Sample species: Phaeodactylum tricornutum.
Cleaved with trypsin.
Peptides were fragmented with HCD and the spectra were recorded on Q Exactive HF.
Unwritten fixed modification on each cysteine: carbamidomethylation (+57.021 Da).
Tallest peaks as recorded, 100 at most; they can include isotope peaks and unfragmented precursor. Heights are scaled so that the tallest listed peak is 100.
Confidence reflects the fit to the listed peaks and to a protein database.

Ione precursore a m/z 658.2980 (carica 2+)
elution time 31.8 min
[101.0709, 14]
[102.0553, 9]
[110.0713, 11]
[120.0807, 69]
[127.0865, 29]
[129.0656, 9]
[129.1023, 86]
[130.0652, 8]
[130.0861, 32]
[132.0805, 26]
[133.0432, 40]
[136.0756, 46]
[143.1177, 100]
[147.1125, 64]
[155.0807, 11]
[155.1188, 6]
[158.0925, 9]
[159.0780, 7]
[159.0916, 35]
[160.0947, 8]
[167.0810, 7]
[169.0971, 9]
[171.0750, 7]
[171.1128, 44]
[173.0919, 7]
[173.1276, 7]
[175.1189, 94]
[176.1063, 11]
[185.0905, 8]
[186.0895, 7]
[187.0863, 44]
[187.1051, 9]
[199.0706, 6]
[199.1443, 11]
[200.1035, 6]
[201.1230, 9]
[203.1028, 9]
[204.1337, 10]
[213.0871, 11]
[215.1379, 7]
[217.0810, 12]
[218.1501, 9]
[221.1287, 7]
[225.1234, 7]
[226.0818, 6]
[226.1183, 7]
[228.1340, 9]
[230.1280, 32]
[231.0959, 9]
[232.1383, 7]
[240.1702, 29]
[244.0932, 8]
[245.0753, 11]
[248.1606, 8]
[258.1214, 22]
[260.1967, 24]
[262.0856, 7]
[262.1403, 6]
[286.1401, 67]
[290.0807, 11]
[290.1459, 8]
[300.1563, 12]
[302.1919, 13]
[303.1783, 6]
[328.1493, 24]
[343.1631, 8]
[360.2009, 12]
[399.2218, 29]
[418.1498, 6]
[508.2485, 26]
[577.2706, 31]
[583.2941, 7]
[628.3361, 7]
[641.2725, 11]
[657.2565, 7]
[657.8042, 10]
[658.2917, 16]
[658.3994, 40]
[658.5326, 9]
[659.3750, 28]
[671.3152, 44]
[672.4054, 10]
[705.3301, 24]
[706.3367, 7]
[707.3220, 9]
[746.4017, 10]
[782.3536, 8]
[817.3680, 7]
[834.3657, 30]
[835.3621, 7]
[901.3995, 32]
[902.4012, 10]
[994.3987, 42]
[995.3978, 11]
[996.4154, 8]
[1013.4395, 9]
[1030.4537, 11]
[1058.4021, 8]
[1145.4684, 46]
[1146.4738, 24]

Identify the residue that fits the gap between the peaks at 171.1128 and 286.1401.
The difference is 115.0273, which corresponds to aspartate (D), residue mass 115.0269.

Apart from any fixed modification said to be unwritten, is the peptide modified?
None.

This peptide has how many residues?
11 residues long.

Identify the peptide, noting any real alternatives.
AVDETEYGFER
Est. probability: 90%

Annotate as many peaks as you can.
175.1189 -> y1+; 508.2485 -> y4+; 671.3152 -> y5+; 901.3995 -> y7+; 1030.4537 -> y8+; 1145.4684 -> y9+; 171.1128 -> b2+; 286.1401 -> b3+; 158.0925 -> y1-NH3+; 782.3536 -> y6-H2O+; 1013.4395 -> y8-NH3+; 994.3987 -> b9-H2O+; 143.1177 -> a2+; 658.2917 -> p++; 102.0553 -> immonium E; 120.0807 -> immonium F; 136.0756 -> immonium Y; 902.4012 -> y7+ M+1; 995.3978 -> b9-H2O+ M+1; 1146.4738 -> y9+ M+1

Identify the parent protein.
S1 motif domain-containing protein (PHATRDRAFT_10847, B7FU58), residues 13 to 23.

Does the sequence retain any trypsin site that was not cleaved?
No.

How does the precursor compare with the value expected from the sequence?
The m/z should be 658.2937 in theory, so the error is +6.6 ppm.

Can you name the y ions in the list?
y1, y4, y5, y7, y8 and y9.